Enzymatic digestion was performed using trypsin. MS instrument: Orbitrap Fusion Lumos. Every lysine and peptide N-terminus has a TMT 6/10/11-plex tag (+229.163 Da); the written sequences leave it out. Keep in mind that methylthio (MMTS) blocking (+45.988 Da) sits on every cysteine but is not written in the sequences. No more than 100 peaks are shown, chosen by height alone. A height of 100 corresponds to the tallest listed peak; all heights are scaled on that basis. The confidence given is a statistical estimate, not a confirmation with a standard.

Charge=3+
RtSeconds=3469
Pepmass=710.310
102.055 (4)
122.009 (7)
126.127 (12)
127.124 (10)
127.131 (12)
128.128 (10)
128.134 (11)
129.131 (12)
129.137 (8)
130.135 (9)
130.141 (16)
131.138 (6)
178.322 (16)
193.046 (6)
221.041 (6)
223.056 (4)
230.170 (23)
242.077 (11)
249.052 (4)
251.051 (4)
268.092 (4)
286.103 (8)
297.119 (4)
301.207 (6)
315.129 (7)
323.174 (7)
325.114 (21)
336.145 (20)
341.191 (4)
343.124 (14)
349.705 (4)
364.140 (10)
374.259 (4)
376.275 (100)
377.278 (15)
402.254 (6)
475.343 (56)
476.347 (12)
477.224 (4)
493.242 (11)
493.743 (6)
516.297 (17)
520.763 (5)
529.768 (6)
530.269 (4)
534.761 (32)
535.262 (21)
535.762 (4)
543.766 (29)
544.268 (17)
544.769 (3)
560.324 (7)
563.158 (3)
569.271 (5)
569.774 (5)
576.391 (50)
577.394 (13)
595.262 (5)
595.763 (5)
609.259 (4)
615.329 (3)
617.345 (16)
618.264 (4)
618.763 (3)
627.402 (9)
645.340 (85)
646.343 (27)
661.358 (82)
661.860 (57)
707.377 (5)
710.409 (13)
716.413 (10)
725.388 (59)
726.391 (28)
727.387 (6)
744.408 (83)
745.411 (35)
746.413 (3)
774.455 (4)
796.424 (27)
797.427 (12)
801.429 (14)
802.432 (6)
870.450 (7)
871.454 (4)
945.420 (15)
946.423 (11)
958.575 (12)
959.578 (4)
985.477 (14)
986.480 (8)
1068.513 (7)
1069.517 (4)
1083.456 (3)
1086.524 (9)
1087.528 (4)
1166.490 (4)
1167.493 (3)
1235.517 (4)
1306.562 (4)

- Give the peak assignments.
  E immonium (102.055), reporter ion (126.127), reporter ion (127.124), reporter ion (127.131), reporter ion (128.128), reporter ion (128.134), reporter ion (129.131), reporter ion (129.137), reporter ion (130.135), reporter ion (130.141), reporter ion (131.138), internal CA-CO (193.046), internal CA (221.041), internal TC-CO (223.056), cleaved tag (230.170), internal TC (251.051), b1 (301.207), a2 (374.259), y1 (376.275), y1 M+1 (377.278), b2 (402.254), y2 (475.343), y2 M+1 (476.347), b3 (516.297), y3 (576.391), y3 M+1 (577.394), a4 (617.345), b4 (645.340), b4 M+1 (646.343), y4-H2O (707.377), a5 (716.413), y4 (725.388), y4 M+1 (726.391), b5 (744.408), b5 M+1 (745.411), b5 M+2 (746.413), y5 (796.424), y5 M+1 (797.427), b6 (801.429), b6 M+1 (802.432), b7-H3PO4 (870.450), b7-H3PO4 M+1 (871.454), y6 (945.420), y6 M+1 (946.423), b8-H3PO4 (985.477), b8-H3PO4 M+1 (986.480), b8 (1083.456), b9-H3PO4 (1086.524), b9-H3PO4 M+1 (1087.528), b9-H2O (1166.490), b9-H2O M+1 (1167.493), b10-H3PO4 (1235.517), b11-H3PO4 (1306.562)

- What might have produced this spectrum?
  {"ATNEVGS[Phospho]DTCACTVK": "99%"}

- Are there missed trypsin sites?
  No, none.

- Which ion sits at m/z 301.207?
  m/z 301.207 is assigned as b1, that is, the first residue (A), charge 1+.